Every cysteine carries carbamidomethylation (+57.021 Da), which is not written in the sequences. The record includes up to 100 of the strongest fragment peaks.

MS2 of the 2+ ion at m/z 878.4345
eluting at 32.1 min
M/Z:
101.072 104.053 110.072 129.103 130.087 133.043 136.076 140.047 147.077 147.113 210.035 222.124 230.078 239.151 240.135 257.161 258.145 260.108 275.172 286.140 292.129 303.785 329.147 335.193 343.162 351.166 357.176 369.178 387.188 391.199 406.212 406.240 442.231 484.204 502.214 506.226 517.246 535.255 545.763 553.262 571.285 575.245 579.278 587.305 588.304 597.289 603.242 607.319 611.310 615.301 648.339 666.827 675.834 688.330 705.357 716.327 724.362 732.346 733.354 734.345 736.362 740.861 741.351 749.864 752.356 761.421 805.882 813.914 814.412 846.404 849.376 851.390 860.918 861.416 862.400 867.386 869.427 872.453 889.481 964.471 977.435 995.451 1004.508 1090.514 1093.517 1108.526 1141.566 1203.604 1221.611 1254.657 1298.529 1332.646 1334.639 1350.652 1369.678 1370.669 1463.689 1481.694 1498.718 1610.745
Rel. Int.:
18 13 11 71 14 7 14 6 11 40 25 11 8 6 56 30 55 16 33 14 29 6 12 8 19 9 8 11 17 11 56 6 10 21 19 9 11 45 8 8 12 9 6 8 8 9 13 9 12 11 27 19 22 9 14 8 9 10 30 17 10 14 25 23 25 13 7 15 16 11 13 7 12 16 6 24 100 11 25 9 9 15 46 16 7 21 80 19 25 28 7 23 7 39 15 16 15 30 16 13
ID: EKEDLHDQLLEMQK
Reliability: secure, 99%
Alternatives: none
Modifications: none; Error: +2.0 ppm; Cleavages seen: 13 of 13; Protein match: Major antigen-like (LOC116302482, A0A6P8ILJ0); Observed mass: 1754.854 Da
Annotation: 869.427 [p-H2O(2+)] | 1141.566 [y9] | 129.103 [y1-H2O] | 240.135 [b2-H2O] | 406.212 [y3] | 258.145 [b2] | 1004.508 [y8] | 535.255 [y4] | 147.113 [y1] | 1350.652 [b11] | 275.172 [y2] | 257.161 [y2-H2O] | 1481.694 [b12] | 1254.657 [y10] | 648.339 [y5] | 889.481 [y7] | 1221.611 [b10] | 741.351 [b12(2+)] | 752.356 [b6] | 867.386 [b7] | 1332.646 [b11-H2O] | 749.864 [y12(2+)] | 675.834 [b11(2+)] | 1108.526 [b9] | 484.204 [b4-H2O] | 502.214 [b4] | 666.827 [b11-H2O(2+)] | 1203.604 [b10-H2O] | 101.072 [imm. Q] | 387.188 [b3] | 734.345 [b6-H2O] | 1090.514 [b9-H2O] | 1498.718 [y12] | 814.412 [y13(2+) 13C] | 260.108 [internal-MQ] | 995.451 [b8] | 813.914 [y13(2+)] | 1369.678 [y11] | 1463.689 [b12-H2O] | 130.087 [y1-NH3] | 740.861 [y12-H2O(2+)] | 849.376 [b7-H2O] | 104.053 [imm. M] | 761.421 [y6] | 611.310 [b10(2+)] | 571.285 [y9(2+)] | 872.453 [y7-NH3] | 110.072 [imm. H] | 517.246 [y4-H2O] | 615.301 [b5] | 369.178 [b3-H2O] | 732.346 [b12-H2O(2+)] | 597.289 [b5-H2O] | 724.362 [a6] | 977.435 [b8-H2O] | 587.305 [a5] | 357.176 [internal-DQL] | 545.763 [b9-H2O(2+)]

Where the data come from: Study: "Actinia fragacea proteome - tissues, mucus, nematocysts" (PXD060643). organism=Actinia fragacea. Sample details: extract: SDT buffer protein extract, trypsin digest. Digested with trypsin. Fragmentation was carried out by HCD, with Q Exactive HF as the instrument.